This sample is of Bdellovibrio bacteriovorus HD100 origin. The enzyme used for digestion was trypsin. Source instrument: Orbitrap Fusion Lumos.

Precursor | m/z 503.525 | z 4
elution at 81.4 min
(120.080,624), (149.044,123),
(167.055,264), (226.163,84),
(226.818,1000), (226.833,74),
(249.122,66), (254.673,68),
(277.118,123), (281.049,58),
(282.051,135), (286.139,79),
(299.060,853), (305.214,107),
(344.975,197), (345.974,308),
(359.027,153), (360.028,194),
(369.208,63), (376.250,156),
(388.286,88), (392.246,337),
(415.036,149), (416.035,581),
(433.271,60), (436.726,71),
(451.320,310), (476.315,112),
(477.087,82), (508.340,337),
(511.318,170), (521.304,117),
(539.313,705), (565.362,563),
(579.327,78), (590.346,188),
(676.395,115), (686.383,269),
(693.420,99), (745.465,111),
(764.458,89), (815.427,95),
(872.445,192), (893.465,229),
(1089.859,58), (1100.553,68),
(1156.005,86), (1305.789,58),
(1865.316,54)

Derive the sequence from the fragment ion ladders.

With m/z 503.525 and charge 4+, the precursor has a neutral mass of 2010.071 Da.

y series from the C-terminal end, starting value H2O + H+ (19.018):
y1 451.320: +432.302 = K(+304.21)
y2 508.340: +57.020 = G
y3 565.362: +57.022 = G
y4 693.420: +128.058 = Q
y5 764.458: +71.038 = A
Interval from the last y ion to the full peptide (MH+): 1246.62 = unidentified residues

b series | from N-terminus | start H+ (1.007):
b1 392.246: +391.239 = S with the terminal +304.21
b2 539.313: +147.067 = F
b3 686.383: +147.070 = F
b4 815.427: +129.044 = E
b5 872.445: +57.018 = G
b7 1100.553: +228.108 = maybe D + L/I, or E + V, or M + P; order not shown

Given the precursor mass, the b ion at 1100.553 and the y ion at 764.458 break bonds that are 147.07 apart: F

Result: (tmtpro)-SFFEG(228.108 Da)FAQGGK(tmtpro), incomplete where a mass is shown.

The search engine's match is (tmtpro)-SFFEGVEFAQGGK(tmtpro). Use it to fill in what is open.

228.108 = VE (calculated 228.111)
The whole peptide comes to 2010.071 Da, against 2010.071 measured.

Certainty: 99%
Fragment ions: 120.080: immonium F, 226.163: y1^2, 249.122: internal FE-28, 254.673: y2^2, 277.118: internal FE, 286.139: internal EGV, 305.214: cleaved tag, 392.246: b1, 451.320: y1, 508.340: y2, 511.318: a2, 521.304: b2-18, 539.313: b2, 565.362: y3, 676.395: y4-17, 686.383: b3, 693.420: y4, 764.458: y5, 815.427: b4, 872.445: b5, 1100.553: b7